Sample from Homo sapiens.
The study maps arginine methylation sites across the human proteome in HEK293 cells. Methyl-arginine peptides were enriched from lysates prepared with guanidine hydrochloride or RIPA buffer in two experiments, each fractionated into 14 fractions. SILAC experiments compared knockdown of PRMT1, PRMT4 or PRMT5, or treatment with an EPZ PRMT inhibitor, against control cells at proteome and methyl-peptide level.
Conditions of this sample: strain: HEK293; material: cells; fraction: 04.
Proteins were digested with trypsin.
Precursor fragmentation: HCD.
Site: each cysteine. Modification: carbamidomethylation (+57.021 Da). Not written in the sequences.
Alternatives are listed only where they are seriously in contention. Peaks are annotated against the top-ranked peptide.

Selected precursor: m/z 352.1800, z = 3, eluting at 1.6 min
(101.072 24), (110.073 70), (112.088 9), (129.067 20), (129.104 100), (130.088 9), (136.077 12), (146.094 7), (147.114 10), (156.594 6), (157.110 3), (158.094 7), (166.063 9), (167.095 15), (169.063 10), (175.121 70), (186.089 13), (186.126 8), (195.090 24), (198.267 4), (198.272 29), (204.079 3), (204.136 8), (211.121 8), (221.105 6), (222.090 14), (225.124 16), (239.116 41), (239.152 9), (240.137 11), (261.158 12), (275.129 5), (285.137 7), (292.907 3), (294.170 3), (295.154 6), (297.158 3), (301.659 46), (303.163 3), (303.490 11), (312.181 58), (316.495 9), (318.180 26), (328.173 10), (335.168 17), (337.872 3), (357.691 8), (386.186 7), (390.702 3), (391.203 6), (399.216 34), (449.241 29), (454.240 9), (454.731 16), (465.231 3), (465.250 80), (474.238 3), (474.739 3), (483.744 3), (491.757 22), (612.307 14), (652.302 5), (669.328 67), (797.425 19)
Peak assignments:
175.121 → y1
312.181 → y2
156.594 → y2++
449.241 → y3
225.124 → y3++
612.307 → y4
669.328 → y5
335.168 → y5++
797.425 → y6
399.216 → y6++
491.757 → y8++
328.173 → y8+++
129.067 → b2
303.163 → b6++
157.110 → y1-H2O
158.094 → y1-NH3
294.170 → y2-H2O
295.154 → y2-NH3
652.302 → y5-NH3
390.702 → y6-NH3++
454.731 → y7-NH3++
239.116 → b3-H2O
101.072 → a2
186.089 → internal GQ
186.126 → internal KG
275.129 → internal HH
110.073 → immonium H
112.088 → immonium R-NH3
136.077 → immonium Y
391.203 → y6-NH3++ iso1
Leading candidate: AGQKGYHHR with an M+1 precursor
Reliability: low
Runners-up: AGQ(deam)KGYHHR [very low]
Neutral mass: 1053.518 Da (M+1 peak)